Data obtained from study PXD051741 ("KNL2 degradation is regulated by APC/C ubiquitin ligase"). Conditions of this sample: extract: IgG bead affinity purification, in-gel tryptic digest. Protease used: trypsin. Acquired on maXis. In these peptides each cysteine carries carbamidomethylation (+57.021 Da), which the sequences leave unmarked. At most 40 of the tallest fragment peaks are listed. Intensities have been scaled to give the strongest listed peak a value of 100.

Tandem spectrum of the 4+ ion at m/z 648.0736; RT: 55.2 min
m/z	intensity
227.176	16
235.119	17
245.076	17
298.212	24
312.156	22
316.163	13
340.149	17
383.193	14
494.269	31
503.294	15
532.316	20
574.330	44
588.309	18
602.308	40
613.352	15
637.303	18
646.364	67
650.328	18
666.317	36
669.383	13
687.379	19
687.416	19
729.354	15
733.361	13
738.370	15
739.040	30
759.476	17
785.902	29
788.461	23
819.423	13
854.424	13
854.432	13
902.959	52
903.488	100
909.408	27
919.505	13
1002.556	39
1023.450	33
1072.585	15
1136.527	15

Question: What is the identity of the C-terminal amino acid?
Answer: Arginine, i.e. R.

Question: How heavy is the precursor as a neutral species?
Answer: 2588.265 Da, found by subtracting 1.00728 from the m/z and multiplying the difference by 4.

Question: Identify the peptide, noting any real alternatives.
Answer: EDIQEAVPHLLAHINNEGDTAFR
Confidence in the match: 99%

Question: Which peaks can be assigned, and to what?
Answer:
494.27  y4
666.32  y6
909.41  y8
1023.45  y9
1136.53  y10
637.30  y11 2+
729.35  y13 2+
785.90  y14 2+
854.43  y15 2+
902.96  y16 2+
602.31  y16 3+
245.08  b2
340.15  b3-H2O
650.33  b12-NH3 2+
298.21  internal-LLA
669.38  internal-PHLLAH